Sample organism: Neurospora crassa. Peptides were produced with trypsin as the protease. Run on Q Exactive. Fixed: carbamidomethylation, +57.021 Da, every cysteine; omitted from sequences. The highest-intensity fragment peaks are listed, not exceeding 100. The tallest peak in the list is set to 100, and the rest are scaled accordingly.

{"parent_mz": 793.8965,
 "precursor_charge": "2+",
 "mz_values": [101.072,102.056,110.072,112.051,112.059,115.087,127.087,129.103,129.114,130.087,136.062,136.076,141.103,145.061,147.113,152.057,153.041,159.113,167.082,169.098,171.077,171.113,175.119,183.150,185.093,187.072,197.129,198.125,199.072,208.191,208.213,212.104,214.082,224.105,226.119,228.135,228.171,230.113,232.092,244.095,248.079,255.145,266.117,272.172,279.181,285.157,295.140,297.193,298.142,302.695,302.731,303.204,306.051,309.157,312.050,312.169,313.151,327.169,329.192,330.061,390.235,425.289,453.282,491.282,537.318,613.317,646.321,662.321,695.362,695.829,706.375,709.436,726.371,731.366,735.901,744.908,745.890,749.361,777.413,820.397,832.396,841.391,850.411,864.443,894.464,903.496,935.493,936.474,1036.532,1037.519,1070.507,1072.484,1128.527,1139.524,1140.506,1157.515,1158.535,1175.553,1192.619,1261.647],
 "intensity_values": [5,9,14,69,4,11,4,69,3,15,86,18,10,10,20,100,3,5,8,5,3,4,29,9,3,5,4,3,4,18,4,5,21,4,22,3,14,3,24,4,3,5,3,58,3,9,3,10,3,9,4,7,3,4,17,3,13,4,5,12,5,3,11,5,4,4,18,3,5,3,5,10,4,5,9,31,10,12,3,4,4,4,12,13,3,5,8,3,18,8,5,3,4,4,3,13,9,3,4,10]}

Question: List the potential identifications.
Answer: KVS(ph)GVTASASGATSGVK
ID confidence: very strong, 99%

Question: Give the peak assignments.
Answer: 129.103 -> y1-H2O, 130.087 -> y1-NH3, 147.113 -> y1, 228.171 -> b2, 297.193 -> b3-H3PO4, 303.204 -> y3, 390.235 -> y4, 453.282 -> b5-H3PO4, 491.282 -> y5, 706.375 -> y8, 744.908 -> precursor-H3PO4 2+, 777.413 -> y9, 864.443 -> y10, 1036.532 -> y12, 1192.619 -> y14, 1261.647 -> y15-H3PO4

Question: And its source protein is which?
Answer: Serine/threonine protein kinase (stk-46, V5IPB8), residues 1331 to 1347.